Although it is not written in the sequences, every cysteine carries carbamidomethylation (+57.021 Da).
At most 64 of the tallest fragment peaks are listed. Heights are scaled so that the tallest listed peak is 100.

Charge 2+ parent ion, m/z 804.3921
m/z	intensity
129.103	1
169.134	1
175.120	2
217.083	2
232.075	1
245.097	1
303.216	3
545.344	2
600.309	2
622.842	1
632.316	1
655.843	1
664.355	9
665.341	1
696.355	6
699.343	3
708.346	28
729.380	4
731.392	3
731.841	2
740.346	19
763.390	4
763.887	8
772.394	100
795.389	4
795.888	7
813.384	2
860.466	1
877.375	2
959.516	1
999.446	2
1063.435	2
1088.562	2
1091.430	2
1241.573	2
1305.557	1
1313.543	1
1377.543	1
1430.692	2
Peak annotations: 129.10 -> y_1-H2O; 217.08 -> b_2; 303.22 -> y_2; 545.34 -> y_4; 622.84 -> y_10²⁺; 664.36 -> y_11-CH4SO²⁺; 696.36 -> y_11²⁺; 772.39 -> prec-CH4SO²⁺; 795.39 -> prec-H2O²⁺; 795.89 -> prec-NH3²⁺; 877.38 -> b_7; 959.52 -> y_8; 999.45 -> b_9-CH4SO; 1063.44 -> b_9; 1088.56 -> y_9; 1241.57 -> b_11-CH4SO; 1305.56 -> b_11
Potential peptides:
* SEM(ox)REVEGELERK | 90%
Mods: oxidation on M3
Chemical formula: C64H110N20O26S
Share of listed intensity explained: 62%
Bonds covered: 7 of 12
Taxon: Homo sapiens
Neutral mass: 1606.770 Da

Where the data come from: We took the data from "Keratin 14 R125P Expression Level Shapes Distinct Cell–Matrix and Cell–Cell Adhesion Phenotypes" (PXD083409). organism=Homo sapiens. Experimental condition: material: integrin adhesion complexes from keratinocytes; time: 72 h culture; extract: DTBP-crosslinked integrin adhesion complex isolation, in-gel trypsin digestion. Digestion enzyme: trypsin. Spectra were acquired on Q Exactive HF.